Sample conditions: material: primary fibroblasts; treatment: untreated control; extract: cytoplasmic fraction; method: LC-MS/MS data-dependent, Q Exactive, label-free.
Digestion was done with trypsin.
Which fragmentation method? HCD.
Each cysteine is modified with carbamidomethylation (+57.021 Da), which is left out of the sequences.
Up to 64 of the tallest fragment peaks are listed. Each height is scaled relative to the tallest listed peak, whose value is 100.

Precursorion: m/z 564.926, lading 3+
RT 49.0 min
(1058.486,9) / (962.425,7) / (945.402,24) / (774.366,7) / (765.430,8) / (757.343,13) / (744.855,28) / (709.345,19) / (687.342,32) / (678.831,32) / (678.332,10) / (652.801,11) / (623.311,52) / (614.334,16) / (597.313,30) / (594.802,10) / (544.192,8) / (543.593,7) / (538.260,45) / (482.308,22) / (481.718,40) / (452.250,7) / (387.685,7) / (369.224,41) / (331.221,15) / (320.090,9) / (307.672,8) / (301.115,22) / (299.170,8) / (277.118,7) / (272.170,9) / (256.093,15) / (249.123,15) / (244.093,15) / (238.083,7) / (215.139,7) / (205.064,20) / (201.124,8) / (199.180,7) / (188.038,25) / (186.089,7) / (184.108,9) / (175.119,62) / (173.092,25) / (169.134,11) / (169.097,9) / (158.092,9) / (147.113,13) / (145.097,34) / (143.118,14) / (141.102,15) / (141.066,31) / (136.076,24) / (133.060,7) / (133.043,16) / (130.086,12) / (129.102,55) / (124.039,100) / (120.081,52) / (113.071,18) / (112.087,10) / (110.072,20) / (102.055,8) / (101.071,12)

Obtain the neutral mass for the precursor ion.
By the relation M = (m/z − 1.00728) × 3, M is 1691.756 Da.

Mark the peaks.
175.119 [y1+], 331.221 [y2+], 614.334 [y5+], 307.672 [y5++], 774.366 [y6+], 387.685 [y6++], 962.425 [y8+], 481.718 [y8++], 538.260 [y9++], 594.802 [y10++], 623.311 [y11++], 687.342 [y12++], 744.855 [y13++], 205.064 [b2+], 320.090 [b3+], 158.092 [y1-NH3+], 597.313 [y5-NH3+], 757.343 [y6-NH3+], 945.402 [y8-NH3+], 1058.486 [y9-NH3+], 678.332 [y12-H2O++], 678.831 [y12-NH3++], 141.066 [b2-CH4SO+], 256.093 [b3-CH4SO+], 543.593 [precursor-CH4SO+++], 299.170 [int(QGL)], 301.115 [int(DQG)], 101.071 [imm Q], 102.055 [imm E], 112.087 [imm R-NH3], 133.043 [imm C(cam)]

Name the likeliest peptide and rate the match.
  GM(+15.99)DQGLLGMCPGERR (high)

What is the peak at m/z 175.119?
m/z 175.119 is labelled y1+, which refers to the last residue (R), charge 1+.